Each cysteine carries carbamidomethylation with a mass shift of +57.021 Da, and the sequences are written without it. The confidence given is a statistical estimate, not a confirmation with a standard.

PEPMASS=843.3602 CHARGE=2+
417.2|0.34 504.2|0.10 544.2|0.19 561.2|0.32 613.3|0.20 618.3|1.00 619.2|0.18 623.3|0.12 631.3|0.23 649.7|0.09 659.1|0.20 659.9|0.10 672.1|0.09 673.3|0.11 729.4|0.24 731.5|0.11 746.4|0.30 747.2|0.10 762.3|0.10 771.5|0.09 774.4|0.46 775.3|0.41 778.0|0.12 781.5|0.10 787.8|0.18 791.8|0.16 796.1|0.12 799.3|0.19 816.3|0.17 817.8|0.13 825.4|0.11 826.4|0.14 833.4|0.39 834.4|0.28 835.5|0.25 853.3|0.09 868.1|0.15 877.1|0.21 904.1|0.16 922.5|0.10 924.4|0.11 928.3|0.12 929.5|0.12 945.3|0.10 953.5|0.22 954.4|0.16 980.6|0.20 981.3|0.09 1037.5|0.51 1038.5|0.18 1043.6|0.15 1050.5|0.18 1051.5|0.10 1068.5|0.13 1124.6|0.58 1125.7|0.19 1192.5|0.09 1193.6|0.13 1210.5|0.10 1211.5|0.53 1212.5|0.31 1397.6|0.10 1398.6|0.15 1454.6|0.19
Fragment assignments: 417.2 (y4), 504.2 (y5), 544.2 (b7-H2O), 561.2 (y6), 618.3 (y7), 619.2 (y7 13C), 631.3 (b8-H2O), 746.4 (y8), 771.5 (y17++), 825.4 (a10), 833.4 (y9), 853.3 (b10), 980.6 (y10), 1037.5 (y11), 1038.5 (y11 13C), 1050.5 (b12-H2O), 1051.5 (b12-H2O 13C), 1068.5 (b12), 1124.6 (y12), 1125.7 (y12 13C), 1193.6 (y13-H2O), 1211.5 (y13), 1212.5 (y13 13C), 1397.6 (y15), 1454.6 (b17)
Putative IDs:
  GSGSGESSGFSQGGSGQGR (confidence 99%)
PTMs: none; Molecular formula: C64H100N24O30; Precursor error: +1.3 ppm; Share of listed intensity explained: 52%; Bond coverage: 13 of 18; Source protein: Hornerin (Hrnr, Q8VHD8); Organism: Mus musculus; Order not fixed by the main ion series: G1-S2, G3-S4, G5-E6, G16-Q17, G18-R19

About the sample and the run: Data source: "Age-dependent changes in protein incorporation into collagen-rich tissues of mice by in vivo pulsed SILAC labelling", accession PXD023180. Sample from Mus musculus. Recorded for this sample: treatment: pulsed SILAC heavy lysine diet. Proteins were cut into peptides with trypsin. The spectra were recorded with CID fragmentation. Fragment masses are of low resolution, good to about 0.5 m/z.